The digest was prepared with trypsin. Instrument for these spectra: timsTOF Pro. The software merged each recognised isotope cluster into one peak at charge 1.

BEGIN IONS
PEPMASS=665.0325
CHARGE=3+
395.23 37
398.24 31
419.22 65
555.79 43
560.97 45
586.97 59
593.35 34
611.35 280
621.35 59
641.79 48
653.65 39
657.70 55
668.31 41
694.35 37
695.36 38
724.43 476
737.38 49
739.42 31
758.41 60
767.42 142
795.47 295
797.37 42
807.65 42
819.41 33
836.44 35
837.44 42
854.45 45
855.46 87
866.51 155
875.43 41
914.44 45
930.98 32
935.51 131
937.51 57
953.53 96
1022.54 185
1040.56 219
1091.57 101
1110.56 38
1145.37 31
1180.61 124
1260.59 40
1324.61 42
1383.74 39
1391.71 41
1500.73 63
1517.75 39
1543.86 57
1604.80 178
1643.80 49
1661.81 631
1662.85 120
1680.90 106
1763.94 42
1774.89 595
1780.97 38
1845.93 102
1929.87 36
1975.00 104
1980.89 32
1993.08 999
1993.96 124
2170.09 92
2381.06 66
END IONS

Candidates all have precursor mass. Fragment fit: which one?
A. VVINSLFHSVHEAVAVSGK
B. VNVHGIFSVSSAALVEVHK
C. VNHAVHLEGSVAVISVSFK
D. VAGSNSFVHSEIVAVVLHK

B: VNVHGIFSVSSAALVEVHK.

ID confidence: almost certain
Fragment annotation: y5 = 611.35, y6 = 724.43, y7 = 795.47, y7^2 = 398.24, y8 = 866.51, y15 = 1543.86, y16 = 1680.90, y16^3 = 560.97, b7 = 767.42, b8 = 854.45, b9 = 953.53, b10 = 1040.56, b17^2 = 855.46, y5-H2O = 593.35, b8-H2O = 836.44, b8-NH3^2 = 419.22, b9-H2O = 935.51, b10-H2O = 1022.54, b11-NH3 = 1110.56, b11-NH3^2 = 555.79, b12-H2O = 1180.61, precursor = 1993.08